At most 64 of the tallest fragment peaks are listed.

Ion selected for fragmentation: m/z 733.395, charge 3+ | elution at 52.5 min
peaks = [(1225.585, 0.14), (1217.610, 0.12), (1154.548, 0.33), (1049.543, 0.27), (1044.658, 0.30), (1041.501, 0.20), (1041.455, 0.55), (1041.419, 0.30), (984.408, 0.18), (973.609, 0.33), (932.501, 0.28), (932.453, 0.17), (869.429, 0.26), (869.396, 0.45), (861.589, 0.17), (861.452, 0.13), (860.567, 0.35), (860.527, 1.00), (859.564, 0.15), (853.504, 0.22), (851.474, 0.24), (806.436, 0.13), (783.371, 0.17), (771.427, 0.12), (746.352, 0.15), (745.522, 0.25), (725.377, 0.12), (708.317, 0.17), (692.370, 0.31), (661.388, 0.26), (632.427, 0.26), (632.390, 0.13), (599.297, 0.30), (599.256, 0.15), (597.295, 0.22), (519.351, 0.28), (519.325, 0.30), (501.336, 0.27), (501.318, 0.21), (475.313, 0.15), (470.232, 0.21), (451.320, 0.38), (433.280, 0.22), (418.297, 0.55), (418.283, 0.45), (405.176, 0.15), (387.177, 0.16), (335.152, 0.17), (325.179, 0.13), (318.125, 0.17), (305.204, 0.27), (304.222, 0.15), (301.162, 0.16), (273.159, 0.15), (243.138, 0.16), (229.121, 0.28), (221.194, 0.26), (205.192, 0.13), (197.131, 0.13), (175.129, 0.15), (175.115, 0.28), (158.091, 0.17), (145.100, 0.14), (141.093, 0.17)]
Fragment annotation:
y_2 335.152
y_7 869.396
y_8 984.408
y_9 1041.455
y_10 1154.548
y_11 1225.585
b_1 418.297
b_2 519.351
b_3 632.427
b_4 745.522
b_5 860.527
b_6 973.609
b_7 1044.658
y_1-17 158.091
y_2-17 318.125
y_5-17 708.317
b_2-18 501.336
Top hit: (itraq8)-LTILDLALGDSGQYVC(cam)R
Confidence: 99%
PTMs: an iTRAQ 8-plex tag on the N-terminus and carbamidomethylation on C16
Monoisotopic mass: 2197.1720 Da
Species: Felis catus
Neutral mass: 2197.163 Da
Order not fixed by the main ion series: S11-V15, C16-R17

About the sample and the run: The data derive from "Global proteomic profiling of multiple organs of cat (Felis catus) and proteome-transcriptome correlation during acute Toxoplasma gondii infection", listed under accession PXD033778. The biological material was derived from Felis catus. Conditions of this sample: time: 7 days post-infection. The peptides come from proteins digested with trypsin. The measurements were made on TripleTOF 5600.